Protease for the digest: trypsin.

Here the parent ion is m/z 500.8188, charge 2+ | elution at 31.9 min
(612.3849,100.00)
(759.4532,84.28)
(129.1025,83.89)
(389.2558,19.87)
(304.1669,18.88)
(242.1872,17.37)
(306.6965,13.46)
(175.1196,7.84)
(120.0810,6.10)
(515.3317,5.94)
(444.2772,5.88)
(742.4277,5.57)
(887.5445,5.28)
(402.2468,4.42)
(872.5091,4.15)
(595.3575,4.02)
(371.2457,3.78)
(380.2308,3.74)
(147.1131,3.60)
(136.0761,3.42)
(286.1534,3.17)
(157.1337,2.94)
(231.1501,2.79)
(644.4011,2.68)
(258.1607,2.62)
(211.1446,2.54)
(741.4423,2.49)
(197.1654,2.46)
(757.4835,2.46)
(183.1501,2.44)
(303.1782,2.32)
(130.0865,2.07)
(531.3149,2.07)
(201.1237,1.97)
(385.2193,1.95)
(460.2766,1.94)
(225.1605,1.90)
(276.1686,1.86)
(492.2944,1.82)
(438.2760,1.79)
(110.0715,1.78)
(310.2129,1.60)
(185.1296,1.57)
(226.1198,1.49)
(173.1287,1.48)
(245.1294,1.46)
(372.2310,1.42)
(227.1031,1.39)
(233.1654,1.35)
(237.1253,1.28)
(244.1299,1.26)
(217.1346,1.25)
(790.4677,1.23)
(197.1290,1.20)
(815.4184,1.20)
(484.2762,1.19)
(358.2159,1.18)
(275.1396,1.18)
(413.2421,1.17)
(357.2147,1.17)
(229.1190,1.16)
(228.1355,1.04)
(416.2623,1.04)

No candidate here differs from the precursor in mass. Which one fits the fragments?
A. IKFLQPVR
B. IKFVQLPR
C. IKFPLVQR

Option C, IKFPLVQR. Count of matched b and y ions: 10 for A, 9 for B and 12 for C.

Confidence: high, 99%
Matched peaks: 175.1196 [y(1)] | 303.1782 [y(2)] | 402.2468 [y(3)] | 515.3317 [y(4)] | 612.3849 [y(5)] | 306.6965 [y(5)(2+)] | 759.4532 [y(6)] | 380.2308 [y(6)(2+)] | 887.5445 [y(7)] | 444.2772 [y(7)(2+)] | 242.1872 [b(2)] | 389.2558 [b(3)] | 286.1534 [y(2)-17] | 385.2193 [y(3)-17] | 595.3575 [y(5)-17] | 742.4277 [y(6)-17] | 225.1605 [b(2)-17] | 371.2457 [b(3)-18] | 372.2310 [b(3)-17] | 183.1501 [int PL-28] | 211.1446 [int PL] | 217.1346 [int FP-28] | 228.1355 [int VQ] | 245.1294 [int FP] | 310.2129 [int PLV] | 358.2159 [int FPL] | 438.2760 [int PLVQ] | 120.0810 [imm F]